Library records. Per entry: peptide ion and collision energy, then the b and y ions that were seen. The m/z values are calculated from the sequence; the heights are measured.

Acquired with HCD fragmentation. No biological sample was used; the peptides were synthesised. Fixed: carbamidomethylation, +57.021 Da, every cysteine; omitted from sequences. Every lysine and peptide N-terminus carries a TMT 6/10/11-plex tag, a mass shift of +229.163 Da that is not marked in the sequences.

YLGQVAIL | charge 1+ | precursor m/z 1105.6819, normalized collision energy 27
-----
393.234 (rel. int. 20) <b1+>
506.318 (rel. int. 29) <b2+>
563.339 (rel. int. 11) <b3+>
691.398 (rel. int. 50) <b4+>
713.456 (rel. int. 2) <y7+>
790.466 (rel. int. 76) <b5+>
861.503 (rel. int. 90) <b6+>
974.587 (rel. int. 100) <b7+>
-----

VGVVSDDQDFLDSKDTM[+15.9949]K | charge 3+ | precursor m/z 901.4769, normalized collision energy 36
-----
329.239 (rel. int. 49) <b1+>
376.276 (rel. int. 25) <y1+>
386.260 (rel. int. 35) <b2+>
485.328 (rel. int. 61) <b3+>
523.311 (rel. int. 2) <y2+>
548.825 (rel. int. 1) <y5++>
584.397 (rel. int. 43) <b4+>
592.341 (rel. int. 26) <y6++>
624.359 (rel. int. 13) <y3+>
649.855 (rel. int. 2) <y7++>
671.429 (rel. int. 11) <b5+>
706.397 (rel. int. 2) <y8++>
739.386 (rel. int. 5) <y4+>
779.931 (rel. int. 8) <y9++>
786.456 (rel. int. 36) <b6+>
837.445 (rel. int. 2) <y10++>
901.474 (rel. int. 100) <y11++>
958.987 (rel. int. 4) <y12++>
982.522 (rel. int. 7) <b14++>
1029.541 (rel. int. 11) <b8+>
1040.036 (rel. int. 20) <b15++>
1060.017 (rel. int. 2) <y14++>
1090.560 (rel. int. 4) <b16++>
1109.551 (rel. int. 2) <y15++>
1144.568 (rel. int. 42) <b9+>
1164.078 (rel. int. 4) <b17++>
1183.676 (rel. int. 2) <y6+>
1187.596 (rel. int. 4) <y17++>
1291.637 (rel. int. 7) <b10+>
1298.703 (rel. int. 2) <y7+>
1404.721 (rel. int. 5) <b11+>
1519.748 (rel. int. 20) <b12+>
1606.780 (rel. int. 1) <b13+>
-----

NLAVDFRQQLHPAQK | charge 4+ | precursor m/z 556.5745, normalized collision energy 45
-----
336.716 (rel. int. 10) <y4++>
344.213 (rel. int. 54) <b1+>
376.276 (rel. int. 92) <y1+>
405.245 (rel. int. 1) <y5++>
457.297 (rel. int. 53) <b2+>
494.623 (rel. int. 2) <y10+++>
504.334 (rel. int. 79) <y2+>
523.303 (rel. int. 15) <b7++>
528.334 (rel. int. 59) <b3+>
575.371 (rel. int. 100) <y3+>
587.333 (rel. int. 12) <b8++>
627.403 (rel. int. 23) <b4+>
651.362 (rel. int. 46) <b9++>
672.424 (rel. int. 55) <y4+>
707.904 (rel. int. 10) <b10++>
741.431 (rel. int. 5) <y10++>
742.430 (rel. int. 80) <b5+>
776.433 (rel. int. 3) <b11++>
889.498 (rel. int. 7) <b6+>
940.539 (rel. int. 2) <y14++>
1045.599 (rel. int. 4) <b7+>
1301.716 (rel. int. 3) <b9+>
-----

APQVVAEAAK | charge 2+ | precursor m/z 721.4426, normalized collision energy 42
-----
301.207 (rel. int. 100) <b1+>
376.276 (rel. int. 48) <y1+>
398.260 (rel. int. 9) <b2+>
447.313 (rel. int. 38) <y2+>
518.350 (rel. int. 45) <y3+>
526.319 (rel. int. 46) <b3+>
625.387 (rel. int. 37) <b4+>
647.393 (rel. int. 28) <y4+>
718.430 (rel. int. 45) <y5+>
724.456 (rel. int. 22) <b5+>
795.493 (rel. int. 12) <b6+>
817.498 (rel. int. 31) <y6+>
916.567 (rel. int. 15) <y7+>
924.535 (rel. int. 15) <b7+>
995.572 (rel. int. 8) <b8+>
1141.678 (rel. int. 16) <y9+>
-----

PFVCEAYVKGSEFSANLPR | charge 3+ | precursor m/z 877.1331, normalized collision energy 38
-----
175.119 (rel. int. 82) <y1+>
272.172 (rel. int. 88) <y2+>
385.256 (rel. int. 32) <y3+>
474.291 (rel. int. 100) <b2+>
570.336 (rel. int. 19) <y5+>
573.360 (rel. int. 92) <b3+>
657.368 (rel. int. 31) <y6+>
717.899 (rel. int. 34) <y11++>
733.390 (rel. int. 36) <b4+>
767.433 (rel. int. 31) <y12++>
776.934 (rel. int. 75) <b9++>
804.436 (rel. int. 61) <y7+>
805.444 (rel. int. 43) <b10++>
848.960 (rel. int. 50) <b11++>
862.433 (rel. int. 71) <b5+>
884.483 (rel. int. 64) <y14++>
913.482 (rel. int. 64) <b12++>
933.470 (rel. int. 92) <b6+>
949.004 (rel. int. 16) <y15++>
1020.511 (rel. int. 38) <y9+>
1029.020 (rel. int. 58) <y16++>
1030.532 (rel. int. 36) <b14++>
1066.050 (rel. int. 27) <b15++>
1077.532 (rel. int. 96) <y10+>
1078.554 (rel. int. 82) <y17++>
1096.533 (rel. int. 60) <b7+>
1123.072 (rel. int. 66) <b16++>
1152.088 (rel. int. 14) <y18++>
1195.602 (rel. int. 30) <b8+>
1434.790 (rel. int. 19) <y11+>
1533.859 (rel. int. 15) <y12+>
-----

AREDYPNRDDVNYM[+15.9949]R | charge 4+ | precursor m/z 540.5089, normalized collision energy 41
-----
175.119 (rel. int. 14) <y1+>
229.158 (rel. int. 7) <b2++>
293.679 (rel. int. 4) <b3++>
301.207 (rel. int. 2) <b1+>
351.193 (rel. int. 100) <b4++>
411.218 (rel. int. 2) <b8+++>
432.724 (rel. int. 13) <b5++>
449.560 (rel. int. 9) <b9+++>
481.251 (rel. int. 2) <b6++>
485.218 (rel. int. 1) <y3+>
487.902 (rel. int. 35) <b10+++>
520.925 (rel. int. 3) <b11+++>
538.272 (rel. int. 6) <b7++>
558.939 (rel. int. 15) <b12+++>
599.261 (rel. int. 3) <y4+>
613.294 (rel. int. 2) <b13+++>
648.294 (rel. int. 3) <y10++>
698.329 (rel. int. 15) <y5+>
701.378 (rel. int. 3) <b4+>
729.825 (rel. int. 1) <y11++>
731.350 (rel. int. 3) <b10++>
837.905 (rel. int. 4) <b12++>
-----

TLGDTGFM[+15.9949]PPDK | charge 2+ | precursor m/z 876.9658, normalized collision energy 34
-----
331.218 (rel. int. 24) <b1+>
376.276 (rel. int. 83) <y1+>
444.302 (rel. int. 17) <b2+>
491.303 (rel. int. 4) <y2+>
501.323 (rel. int. 7) <b3+>
588.355 (rel. int. 13) <y3+>
616.350 (rel. int. 62) <b4+>
685.408 (rel. int. 100) <y4+>
717.398 (rel. int. 12) <b5+>
774.419 (rel. int. 14) <b6+>
832.444 (rel. int. 6) <y5+>
921.488 (rel. int. 33) <b7+>
979.512 (rel. int. 2) <y6+>
1036.533 (rel. int. 4) <y7+>
1068.523 (rel. int. 25) <b8+>
1137.581 (rel. int. 11) <y8+>
1252.608 (rel. int. 2) <y9+>
1309.630 (rel. int. 3) <y10+>
1377.656 (rel. int. 10) <b11+>
1422.714 (rel. int. 4) <y11+>
-----